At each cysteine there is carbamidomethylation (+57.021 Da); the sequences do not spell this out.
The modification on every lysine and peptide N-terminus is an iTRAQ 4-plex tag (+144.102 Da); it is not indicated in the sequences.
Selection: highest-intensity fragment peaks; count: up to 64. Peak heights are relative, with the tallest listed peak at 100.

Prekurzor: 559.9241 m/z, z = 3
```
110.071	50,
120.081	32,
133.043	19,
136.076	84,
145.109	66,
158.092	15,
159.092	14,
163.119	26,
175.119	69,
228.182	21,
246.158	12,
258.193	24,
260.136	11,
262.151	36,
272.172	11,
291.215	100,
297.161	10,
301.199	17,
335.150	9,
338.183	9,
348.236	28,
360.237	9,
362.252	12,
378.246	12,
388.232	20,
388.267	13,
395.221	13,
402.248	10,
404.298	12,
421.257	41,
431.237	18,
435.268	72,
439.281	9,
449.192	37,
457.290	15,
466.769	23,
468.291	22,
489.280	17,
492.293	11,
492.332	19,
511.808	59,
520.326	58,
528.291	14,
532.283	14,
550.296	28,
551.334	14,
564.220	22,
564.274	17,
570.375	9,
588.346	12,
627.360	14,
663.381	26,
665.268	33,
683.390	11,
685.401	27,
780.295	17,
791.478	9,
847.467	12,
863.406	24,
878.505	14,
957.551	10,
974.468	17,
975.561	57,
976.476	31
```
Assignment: LYVYNTDTDNCR
Posterior probability: 0.99
Modifications: only the fixed ones
Formula: C68[13C]3H108N19[15N]O25S
Backbone bonds with an ion: 10 of 11
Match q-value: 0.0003
Protein's organism: Mus musculus
Stretches of unproven order: N5-T6
Peak labels: immonium C(cam) 133.043 | immonium Y 136.076 | intact tag 145.109 | y1-NH3 158.092 | y1 175.119 | b1 258.193 | y2 335.150 | b2 421.257 | y3 449.192 | a3 492.332 | b3 520.326 | y4 564.220 | y5 665.268 | b4 683.390 | y6 780.295

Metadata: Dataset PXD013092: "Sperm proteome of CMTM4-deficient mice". The sample under study is from Mus musculus. Sample conditions: material: sperm; itraq mix: Cmtm4 knockout and wild type. Proteolytic enzyme: trypsin. For these measurements the instrument was Q Exactive.